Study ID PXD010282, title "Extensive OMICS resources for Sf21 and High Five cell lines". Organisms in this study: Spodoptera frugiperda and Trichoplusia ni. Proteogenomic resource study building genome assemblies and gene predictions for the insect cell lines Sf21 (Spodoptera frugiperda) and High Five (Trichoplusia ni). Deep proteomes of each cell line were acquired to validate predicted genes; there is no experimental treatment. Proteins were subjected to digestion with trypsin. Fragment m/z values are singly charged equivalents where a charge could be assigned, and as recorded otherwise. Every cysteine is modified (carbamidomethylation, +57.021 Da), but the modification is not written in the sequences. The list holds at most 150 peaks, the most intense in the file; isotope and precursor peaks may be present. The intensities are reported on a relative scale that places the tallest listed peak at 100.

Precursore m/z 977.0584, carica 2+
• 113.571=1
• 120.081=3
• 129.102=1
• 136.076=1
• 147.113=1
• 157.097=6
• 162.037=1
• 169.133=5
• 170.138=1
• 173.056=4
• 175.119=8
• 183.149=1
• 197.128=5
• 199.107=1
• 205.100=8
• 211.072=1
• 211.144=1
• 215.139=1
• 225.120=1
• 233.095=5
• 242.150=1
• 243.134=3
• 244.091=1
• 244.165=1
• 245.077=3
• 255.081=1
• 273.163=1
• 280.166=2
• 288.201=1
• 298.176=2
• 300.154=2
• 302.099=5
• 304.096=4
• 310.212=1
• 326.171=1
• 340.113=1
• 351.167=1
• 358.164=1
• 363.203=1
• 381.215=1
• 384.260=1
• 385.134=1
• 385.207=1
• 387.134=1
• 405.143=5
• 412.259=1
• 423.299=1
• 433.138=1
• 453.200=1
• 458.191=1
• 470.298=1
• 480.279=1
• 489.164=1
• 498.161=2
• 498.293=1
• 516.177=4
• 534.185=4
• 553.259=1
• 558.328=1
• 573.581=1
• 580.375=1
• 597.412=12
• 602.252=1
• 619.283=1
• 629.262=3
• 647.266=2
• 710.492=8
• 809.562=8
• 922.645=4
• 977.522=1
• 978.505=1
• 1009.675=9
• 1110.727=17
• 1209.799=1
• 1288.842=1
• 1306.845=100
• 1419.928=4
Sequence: TMGDELPVTSLVLPVLIR
Est. probability: 99%
Molecular formula: C88H153N21O26S
Error: +0.3 ppm
Backbone bonds with an ion: 13 of 17
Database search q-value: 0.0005
Order taken from the database: T1-M2, G3-D4, P14-L16
Fragment ions: 175.119 is y1 +R; 288.201 is y2 +I; 597.412 is y5 +PVL; 710.492 is y6 +L; 809.562 is y7 +V; 922.645 is y8 +L; 1009.675 is y9 +S; 1110.727 is y10 +T; 1209.799 is y11 +V; 1306.845 is y12 +P; 1419.928 is y13 +L; 233.095 is b2 +TM; 405.143 is b4 +GD; 534.185 is b5 +E; 647.266 is b6 +L; 384.260 is y3-NH3; 580.375 is y5-NH3; 1288.842 is y12-H2O; 387.134 is b4-H2O; 516.177 is b5-H2O; 629.262 is b6-H2O; 205.100 is a2; 169.133 is int. PV-CO; 173.056 is int. GD; 183.149 is int. LP-CO; 197.128 is int. PV; 211.144 is int. LP; 215.139 is int. EL-CO; 243.134 is int. EL; 245.077 is int. DE; 280.166 is int. PVT-H2O; 298.176 is int. PVT; 302.099 is int. GDE; 304.096 is int. MGD; 310.212 is int. LPV; 385.207 is int. PVTS; 423.299 is int. LVLP; 433.138 is int. MGDE; 498.293 is int. PVTSL; 170.138 is int. PV-CO 13C